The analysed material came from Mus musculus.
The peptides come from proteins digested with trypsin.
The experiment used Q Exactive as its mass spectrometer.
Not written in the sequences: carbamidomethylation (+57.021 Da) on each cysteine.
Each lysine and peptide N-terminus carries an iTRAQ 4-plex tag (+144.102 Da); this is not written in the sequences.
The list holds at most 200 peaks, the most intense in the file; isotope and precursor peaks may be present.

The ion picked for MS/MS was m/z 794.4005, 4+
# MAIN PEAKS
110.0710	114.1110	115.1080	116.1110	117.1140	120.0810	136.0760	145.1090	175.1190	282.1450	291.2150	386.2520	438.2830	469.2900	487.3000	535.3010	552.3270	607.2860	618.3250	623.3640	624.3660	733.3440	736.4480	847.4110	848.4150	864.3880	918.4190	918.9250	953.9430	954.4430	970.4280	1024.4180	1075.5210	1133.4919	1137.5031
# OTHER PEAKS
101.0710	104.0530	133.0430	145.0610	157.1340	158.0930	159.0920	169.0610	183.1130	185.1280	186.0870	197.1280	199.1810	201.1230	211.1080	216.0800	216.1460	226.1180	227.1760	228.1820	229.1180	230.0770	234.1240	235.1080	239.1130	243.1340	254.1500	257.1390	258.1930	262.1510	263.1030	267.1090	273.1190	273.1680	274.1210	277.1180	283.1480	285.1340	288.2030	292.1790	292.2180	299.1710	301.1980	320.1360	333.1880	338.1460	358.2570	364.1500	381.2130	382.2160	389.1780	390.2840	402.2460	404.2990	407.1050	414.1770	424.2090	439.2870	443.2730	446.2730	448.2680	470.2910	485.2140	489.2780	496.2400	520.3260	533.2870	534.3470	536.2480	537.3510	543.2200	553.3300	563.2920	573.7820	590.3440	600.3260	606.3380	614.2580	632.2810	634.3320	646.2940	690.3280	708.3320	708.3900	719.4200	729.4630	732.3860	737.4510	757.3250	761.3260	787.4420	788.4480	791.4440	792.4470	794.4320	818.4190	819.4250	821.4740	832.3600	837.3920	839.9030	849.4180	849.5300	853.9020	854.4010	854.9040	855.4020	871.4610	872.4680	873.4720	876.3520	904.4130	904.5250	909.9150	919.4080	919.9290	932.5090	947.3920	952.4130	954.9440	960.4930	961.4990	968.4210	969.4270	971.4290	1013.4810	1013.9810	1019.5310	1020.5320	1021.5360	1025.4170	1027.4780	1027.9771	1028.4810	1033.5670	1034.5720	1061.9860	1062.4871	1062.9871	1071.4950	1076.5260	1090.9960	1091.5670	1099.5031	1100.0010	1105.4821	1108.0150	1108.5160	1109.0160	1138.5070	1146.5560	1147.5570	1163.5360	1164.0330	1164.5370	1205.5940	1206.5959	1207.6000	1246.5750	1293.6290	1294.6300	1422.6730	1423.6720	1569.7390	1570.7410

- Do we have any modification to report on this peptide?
  No.

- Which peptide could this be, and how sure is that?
  AGLTMNDIDAFEFHEAFSGQILANFK [firm]

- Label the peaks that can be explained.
  y1: 291.22
y2: 438.28
y3: 552.33
y4: 623.36
y5: 736.45
y6: 849.53
b1: 216.15
b2: 273.17
b3: 386.25
b4: 487.30
b6: 732.39
b7: 847.41
b8: 960.49
b9: 1075.52
b10: 1146.56
b11: 1293.63
b12: 1422.67
b13: 1569.74
b14^2: 853.90
b15^2: 918.42
b16^2: 953.94
b17^2: 1027.48
b19^2: 1099.50
b20^2: 1163.54
y3-NH3: 535.30
y4-NH3: 606.34
y5-NH3: 719.42
b4-H2O: 469.29
b5-H2O: 600.33
b15-NH3^2: 909.92
b18-H2O^2: 1061.99
b18-NH3^2: 1062.49
b19-NH3^2: 1091.00
a3: 358.26
internal SG: 145.06
internal LA-CO: 157.13
internal GQ-CO: 158.09
internal LA: 185.13
internal GQ: 186.09
internal IL-CO: 199.18
internal DI-CO: 201.12
internal IL: 227.18
internal DI: 229.12
internal ND: 230.08
internal FS: 235.11
internal HE-CO: 239.11
internal FH-CO: 257.14
internal HE: 267.11
internal SGQ: 273.12
internal FE: 277.12
internal FH: 285.13
internal GQI: 299.17
internal HEA-H2O: 320.14
internal HEA: 338.15
internal EFH: 414.18
internal FHEA: 485.21
internal EFHE: 543.22
Imm-Q: 101.07
Imm-M: 104.05
Imm-H: 110.07
Imm-F: 120.08
cleaved tag: 145.11
reporter ion: 114.11
reporter ion: 115.11
reporter ion: 116.11
reporter ion: 117.11
y1 13C: 292.22
y2 13C: 439.29
b4-H2O 13C: 470.29
y3 13C: 553.33
y4 13C: 624.37
y5 13C: 737.45
b7 13C: 848.42
b7 13C2: 849.42
b14^2 13C: 854.40
b14^2 13C2: 854.90
b14^2 13C3: 855.40
b15^2 13C: 918.93
b16^2 13C: 954.44
b16^2 13C2: 954.94
b8 13C: 961.50
b17^2 13C: 1027.98
b17^2 13C2: 1028.48
b18-NH3^2 13C: 1062.99
b9 13C: 1076.53
b19^2 13C: 1100.00
b10 13C: 1147.56
b20^2 13C: 1164.03
b20^2 13C2: 1164.54
b11 13C: 1294.63
b12 13C: 1423.67
b13 13C: 1570.74

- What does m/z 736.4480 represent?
  The identity of the m/z 736.4480 peak is y5: the last 5 residues (LANFK), charge 1+.

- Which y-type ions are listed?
  y1, y2, y3, y4, y5 and y6.

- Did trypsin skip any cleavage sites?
  Missed cleavages: none.

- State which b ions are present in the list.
  b1, b2, b3, b4, b6, b7, b8, b9, b10, b11, b12, b13, b14, b15, b16, b17, b19 and b20.